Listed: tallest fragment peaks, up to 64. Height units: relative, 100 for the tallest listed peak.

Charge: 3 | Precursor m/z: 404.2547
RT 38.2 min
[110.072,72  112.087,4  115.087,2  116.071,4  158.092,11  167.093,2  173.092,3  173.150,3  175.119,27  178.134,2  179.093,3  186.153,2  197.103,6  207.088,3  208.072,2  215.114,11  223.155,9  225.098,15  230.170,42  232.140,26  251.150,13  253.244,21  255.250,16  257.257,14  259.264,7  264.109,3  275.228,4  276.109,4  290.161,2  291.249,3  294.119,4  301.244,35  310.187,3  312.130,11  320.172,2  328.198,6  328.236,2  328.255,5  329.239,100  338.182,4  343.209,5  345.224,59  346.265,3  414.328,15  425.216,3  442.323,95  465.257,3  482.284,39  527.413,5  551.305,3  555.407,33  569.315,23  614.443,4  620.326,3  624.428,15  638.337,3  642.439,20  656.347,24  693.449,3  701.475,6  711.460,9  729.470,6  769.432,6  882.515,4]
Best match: (tmt)-VILSSHLGR
Confidence in the match: very strong
PTMs: a TMT 6/10/11-plex tag on the N-terminus; Formula: C51[13C]4H96N15[15N]O14; Monoisotopic mass: 1209.7396 Da; Matched intensity: 86%; Cleavages seen: 8 of 8; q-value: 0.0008; Precursor neutral mass: 1209.742 Da; Residues the ladder does not order: none
Annotation:
110.072 → imm(H)
112.087 → imm(R-NH3)
158.092 → y1-NH3
175.119 → y1
197.103 → int. SH-CO
207.088 → int. SH-H2O
215.114 → y2-NH3
223.155 → int. HL-CO
225.098 → int. SH
230.170 → tag ion
232.140 → y2
251.150 → int. HL
294.119 → int. SSH-H2O
301.244 → a1
312.130 → int. SSH
320.172 → int. SHL-H2O
328.198 → y3-NH3
329.239 → b1
338.182 → int. SHL
345.224 → y3
414.328 → a2
425.216 → int. LSSH
442.323 → b2
465.257 → y4-NH3
482.284 → y4
527.413 → a3
551.305 → y5-H2O
555.407 → b3
569.315 → y5
614.443 → a4
624.428 → b4-H2O
638.337 → y6-H2O
642.439 → b4
656.347 → y6
701.475 → a5
711.460 → b5-H2O
729.470 → b5
769.432 → y7
882.515 → y8

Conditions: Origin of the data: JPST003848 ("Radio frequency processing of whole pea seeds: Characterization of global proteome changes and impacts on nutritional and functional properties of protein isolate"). The biological source of the sample is Lathyrus oleraceus subsp. oleraceus. Conditions of this sample: material: seed protein isolate. Proteins were cut into peptides with trypsin. Instrument | Q Exactive.